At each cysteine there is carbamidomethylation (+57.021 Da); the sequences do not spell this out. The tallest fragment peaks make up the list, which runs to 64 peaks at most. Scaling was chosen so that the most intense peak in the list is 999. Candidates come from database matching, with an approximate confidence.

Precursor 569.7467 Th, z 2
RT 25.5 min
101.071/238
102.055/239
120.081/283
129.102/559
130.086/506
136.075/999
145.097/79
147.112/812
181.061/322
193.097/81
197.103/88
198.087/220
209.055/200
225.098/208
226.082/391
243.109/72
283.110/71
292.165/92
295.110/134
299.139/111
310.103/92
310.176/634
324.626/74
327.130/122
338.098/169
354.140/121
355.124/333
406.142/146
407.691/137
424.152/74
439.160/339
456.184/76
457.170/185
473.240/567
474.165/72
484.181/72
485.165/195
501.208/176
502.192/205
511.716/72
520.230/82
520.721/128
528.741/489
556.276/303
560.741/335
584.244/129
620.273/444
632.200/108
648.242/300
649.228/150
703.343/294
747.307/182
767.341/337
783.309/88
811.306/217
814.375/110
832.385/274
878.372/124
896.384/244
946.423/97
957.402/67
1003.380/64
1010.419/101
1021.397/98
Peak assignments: 147.112 y1, 310.176 y2, 473.240 y3, 620.273 y4, 767.341 y5, 896.384 y6, 1010.419 y7, 243.109 b2, 129.102 y1-H2O, 130.086 y1-NH3, 292.165 y2-H2O, 556.276 y4-CH4SO, 703.343 y5-CH4SO, 832.385 y6-CH4SO, 878.372 y6-H2O, 946.423 y7-CH4SO, 225.098 b2-H2O, 226.082 b2-NH3, 354.140 b3-H2O, 355.124 b3-NH3, 501.208 b4-H2O, 502.192 b4-NH3, 648.242 b5-H2O, 649.228 b5-NH3, 811.306 b6-H2O, 101.071 a1, 560.741 precursor-H2O++, 295.110 internal FM(+15.99), 406.142 internal EFM(+15.99)-H2O, 424.152 internal EFM(+15.99), 474.165 internal M(+15.99)YY, 102.055 imm. E, 120.081 imm. F, 136.075 imm. Y
Top hit: QNEFM(+15.99)YYK
Estimated confidence: confident
Competing matches: none found
Mods: oxidation on M5
Theoretical neutral mass: 1137.4801 Da
Precursor mass error: -1.1 ppm
Matched intensity: 70%
Protein's organism: Homo sapiens
Stretches of unproven order: none

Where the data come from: Biological source: Homo sapiens. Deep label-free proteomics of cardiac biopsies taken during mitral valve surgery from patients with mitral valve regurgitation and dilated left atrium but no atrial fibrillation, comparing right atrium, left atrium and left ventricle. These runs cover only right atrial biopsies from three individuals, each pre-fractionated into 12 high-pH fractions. Conditions of this sample: material: right atrium biopsy; clinical group: mitral valve regurgitation; fraction: 11. Peptides were produced with trypsin as the protease. Instrument: Q Exactive, HCD.